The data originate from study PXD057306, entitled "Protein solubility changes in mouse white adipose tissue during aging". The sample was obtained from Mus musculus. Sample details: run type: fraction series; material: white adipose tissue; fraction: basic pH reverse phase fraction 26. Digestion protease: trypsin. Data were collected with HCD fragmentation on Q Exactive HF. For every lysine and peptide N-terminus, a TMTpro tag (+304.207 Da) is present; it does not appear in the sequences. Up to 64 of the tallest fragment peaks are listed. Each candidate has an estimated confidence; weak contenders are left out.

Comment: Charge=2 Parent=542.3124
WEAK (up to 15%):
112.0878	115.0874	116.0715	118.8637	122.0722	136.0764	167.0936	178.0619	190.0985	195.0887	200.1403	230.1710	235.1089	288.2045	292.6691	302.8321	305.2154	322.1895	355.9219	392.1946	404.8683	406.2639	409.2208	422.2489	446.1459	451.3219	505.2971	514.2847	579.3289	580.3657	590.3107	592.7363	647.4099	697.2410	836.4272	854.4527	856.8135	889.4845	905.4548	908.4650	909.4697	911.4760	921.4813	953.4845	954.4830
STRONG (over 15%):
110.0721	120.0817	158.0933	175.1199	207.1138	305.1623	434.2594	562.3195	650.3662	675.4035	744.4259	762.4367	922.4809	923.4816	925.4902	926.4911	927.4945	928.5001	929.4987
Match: EAGLSFR, 0.99
Modified residues: only the fixed ones
Mass error: +5.3 ppm
Cleavages seen: 6 of 6
Protein match: MAGUK p55 subfamily member 7 (Mpp7, Q8BVD5)
Protein's organism: Mus musculus
Fragment matches:
- 175.1199: y1+
- 322.1895: y2+
- 409.2208: y3+
- 579.3289: y5+
- 650.3662: y6+
- 434.2594: b1+
- 505.2971: b2+
- 562.3195: b3+
- 675.4035: b4+
- 762.4367: b5+
- 158.0933: y1-NH3+
- 305.1623: y2-NH3+
- 392.1946: y3-NH3+
- 744.4259: b5-H2O+
- 406.2639: a1+
- 647.4099: a4+
- 112.0878: Imm-R-NH3
- 120.0817: Imm-F
- 305.2154: tag ion